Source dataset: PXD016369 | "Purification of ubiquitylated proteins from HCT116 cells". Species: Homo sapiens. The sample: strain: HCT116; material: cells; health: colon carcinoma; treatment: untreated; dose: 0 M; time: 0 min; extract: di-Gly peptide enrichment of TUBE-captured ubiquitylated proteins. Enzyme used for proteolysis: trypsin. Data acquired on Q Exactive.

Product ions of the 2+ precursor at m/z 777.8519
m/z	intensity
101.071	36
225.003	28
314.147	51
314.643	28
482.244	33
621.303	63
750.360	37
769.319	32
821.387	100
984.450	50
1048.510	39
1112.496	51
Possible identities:
1. ANQEQYAEGK[+114.0429]M[+15.9949]R	0.99
Modifications: a diglycine remnant of ubiquitin on K10 and oxidation on M11
Calculated mass: 1553.6893 Da
Precursor error: -0.0 ppm
Bond coverage: 6 of 11
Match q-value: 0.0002
Protein match: Mortality factor 4-like protein 1 (MORF4L1, Q9UBU8)
Protein's organism: Homo sapiens
Precursor neutral mass: 1553.689 Da
Identified fragments: 101.071 = imm. Q; 314.147 = b(3); 621.303 = y(4); 750.360 = y(5); 769.319 = precursor-NH3²⁺; 821.387 = y(6); 984.450 = y(7); 1048.510 = y(8)-CH4SO; 1112.496 = y(8)